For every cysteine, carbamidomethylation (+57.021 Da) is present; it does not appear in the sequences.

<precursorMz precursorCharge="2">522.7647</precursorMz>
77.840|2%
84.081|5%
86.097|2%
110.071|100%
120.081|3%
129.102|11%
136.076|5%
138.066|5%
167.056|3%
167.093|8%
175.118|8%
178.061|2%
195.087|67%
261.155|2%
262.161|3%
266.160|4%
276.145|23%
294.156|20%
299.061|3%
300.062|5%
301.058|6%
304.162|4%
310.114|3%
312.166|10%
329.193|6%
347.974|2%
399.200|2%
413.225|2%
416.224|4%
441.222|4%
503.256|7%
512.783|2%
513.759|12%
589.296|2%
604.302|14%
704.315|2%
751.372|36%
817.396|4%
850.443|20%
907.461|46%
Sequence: HGVFTSSPGR
Match probability: 99%
Theoretical neutral mass: 1043.5148 Da; Share of listed intensity explained: 85%; Bond coverage: 8 of 9; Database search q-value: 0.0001; Species: Aspergillus brasiliensis; Precursor neutral mass: 1043.515 Da
Marked peaks:
y1: 175.118
y3: 329.193
y4: 416.224
y5: 503.256
y6: 604.302
y7: 751.372
y8: 850.443
y9: 907.461
b2: 195.087
b3: 294.156
b4: 441.222
y3-NH3: 312.166
y4-NH3: 399.200
b3-H2O: 276.145
a2: 167.093
a3: 266.160
a4: 413.225
parent-H2O²⁺: 513.759
internal GVF: 304.162
imm H: 110.071
imm F: 120.081

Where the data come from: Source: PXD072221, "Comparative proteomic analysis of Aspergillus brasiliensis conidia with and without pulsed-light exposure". organism=Aspergillus brasiliensis CBS 101740. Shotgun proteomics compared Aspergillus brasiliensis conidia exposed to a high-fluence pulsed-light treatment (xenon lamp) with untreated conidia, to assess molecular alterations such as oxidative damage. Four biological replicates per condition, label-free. Sample conditions: strain: CBS 101740; material: conidia; treatment: pulsed light; dose: 1.24 J/cm2. Proteolysis: trypsin. Instrument of acquisition: Q Exactive HF.